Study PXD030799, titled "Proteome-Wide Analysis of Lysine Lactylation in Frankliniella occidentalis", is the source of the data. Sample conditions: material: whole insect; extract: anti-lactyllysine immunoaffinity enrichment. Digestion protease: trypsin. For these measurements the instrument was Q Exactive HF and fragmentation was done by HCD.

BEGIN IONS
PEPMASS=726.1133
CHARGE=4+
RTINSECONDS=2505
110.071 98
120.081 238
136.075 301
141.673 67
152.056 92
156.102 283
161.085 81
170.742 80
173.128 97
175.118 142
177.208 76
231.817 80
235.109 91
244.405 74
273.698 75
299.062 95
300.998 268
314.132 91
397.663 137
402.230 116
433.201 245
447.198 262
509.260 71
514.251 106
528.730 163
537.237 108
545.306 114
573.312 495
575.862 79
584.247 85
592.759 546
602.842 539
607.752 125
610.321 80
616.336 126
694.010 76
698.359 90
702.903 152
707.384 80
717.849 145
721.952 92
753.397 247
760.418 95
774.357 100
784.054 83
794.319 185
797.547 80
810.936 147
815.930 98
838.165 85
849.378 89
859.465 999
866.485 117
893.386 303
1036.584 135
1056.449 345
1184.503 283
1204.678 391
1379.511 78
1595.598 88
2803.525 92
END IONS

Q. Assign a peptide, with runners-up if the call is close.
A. GGFEHHEVYQPTDK[Lactyl]PAGIIHAQLER - 90%

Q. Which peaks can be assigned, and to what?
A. 859.465 (y15^2+) | 592.759 (b10^2+) | 602.842 (y11^2+) | 573.312 (y15^3+) | 1204.678 (y11) | 1056.449 (b9) | 893.386 (b8) | 136.075 (immonium Y) | 1184.503 (b10) | 447.198 (b8^2+) | 753.397 (y6) | 120.081 (immonium F) | 794.319 (b7) | 528.730 (b9^2+) | 702.903 (y12^2+) | 810.936 (y14^2+) | 175.118 (y1) | 397.663 (b7^2+) | 1036.584 (y9) | 616.336 (y5) | 866.485 (y7) | 402.230 (y11^3+) | 545.306 (y4) | 514.251 (int(PTDK[Lactyl])) | 110.071 (immonium H) | 760.418 (y13^2+) | 314.132 (int(PTD)) | 849.378 (b14^2+) | 584.247 (b10-17^2+)